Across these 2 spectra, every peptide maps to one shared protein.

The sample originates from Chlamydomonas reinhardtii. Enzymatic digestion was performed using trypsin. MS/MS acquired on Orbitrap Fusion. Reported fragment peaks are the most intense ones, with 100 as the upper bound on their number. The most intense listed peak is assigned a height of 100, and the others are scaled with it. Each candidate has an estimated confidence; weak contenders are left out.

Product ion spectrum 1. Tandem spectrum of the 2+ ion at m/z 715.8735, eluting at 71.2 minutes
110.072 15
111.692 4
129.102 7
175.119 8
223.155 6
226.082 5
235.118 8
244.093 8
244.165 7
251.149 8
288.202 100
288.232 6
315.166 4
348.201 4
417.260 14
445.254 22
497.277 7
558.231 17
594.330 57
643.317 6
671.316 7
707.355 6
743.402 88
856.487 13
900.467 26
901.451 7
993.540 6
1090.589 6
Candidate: QDPPHIPTAADIR
P(correct): 99%
Identified fragments: 175.119 (y(1)), 288.202 (y(2)), 743.402 (y(7)), 856.487 (y(8)), 993.540 (y(9)), 497.277 (y(9)^2), 1090.589 (y(10)), 594.330 (y(11)^2), 244.093 (b(2)), 315.166 (y(6)-NH3^2), 226.082 (b(2)-H2O), 558.231 (b(5)-NH3), 671.316 (b(6)-NH3), 707.355 (parent-NH3^2), 223.155 (int(HI-CO)), 235.118 (int(PH)), 251.149 (int(HI)), 348.201 (int(PHI)), 445.254 (int(PPHI)), 110.072 (Imm-H)

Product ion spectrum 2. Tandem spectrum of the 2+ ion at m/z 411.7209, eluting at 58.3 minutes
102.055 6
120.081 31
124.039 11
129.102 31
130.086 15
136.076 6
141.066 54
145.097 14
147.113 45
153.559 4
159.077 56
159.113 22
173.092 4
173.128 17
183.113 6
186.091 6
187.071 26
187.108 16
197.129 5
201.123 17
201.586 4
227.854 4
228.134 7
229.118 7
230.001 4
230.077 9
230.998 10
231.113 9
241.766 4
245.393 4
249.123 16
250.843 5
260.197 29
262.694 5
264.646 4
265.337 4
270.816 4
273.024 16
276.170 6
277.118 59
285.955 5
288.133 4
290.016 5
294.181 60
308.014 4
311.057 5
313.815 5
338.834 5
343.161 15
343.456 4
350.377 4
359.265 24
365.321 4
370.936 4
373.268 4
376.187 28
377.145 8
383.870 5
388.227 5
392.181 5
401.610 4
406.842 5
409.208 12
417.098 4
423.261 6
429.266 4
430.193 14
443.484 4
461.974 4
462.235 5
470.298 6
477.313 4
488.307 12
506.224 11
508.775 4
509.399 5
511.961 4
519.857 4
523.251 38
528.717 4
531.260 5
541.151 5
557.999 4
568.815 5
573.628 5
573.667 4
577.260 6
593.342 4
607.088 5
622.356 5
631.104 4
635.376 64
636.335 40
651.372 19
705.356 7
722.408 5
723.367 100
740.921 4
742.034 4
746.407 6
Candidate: VSINDFK
P(correct): 99%
Identified fragments: 147.113 (y(1)), 294.181 (y(2)), 409.208 (y(3)), 523.251 (y(4)), 636.335 (y(5)), 723.367 (y(6)), 187.108 (b(2)), 129.102 (y(1)-H2O), 130.086 (y(1)-NH3), 276.170 (y(2)-H2O), 392.181 (y(3)-NH3), 506.224 (y(4)-NH3), 705.356 (y(6)-H2O), 159.113 (a(2)), 343.161 (int(IND)), 377.145 (int(NDF)), 430.193 (int(SIND)), 120.081 (Imm-F)

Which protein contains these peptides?
Thioredoxin domain-containing protein (CHLRE_17g715500v5, A8JDA2).

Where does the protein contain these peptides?
VSINDFK (61-67), QDPPHIPTAADIR (179-191).

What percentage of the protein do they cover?
The peptides include 20 of the 232 residues of the protein (9%).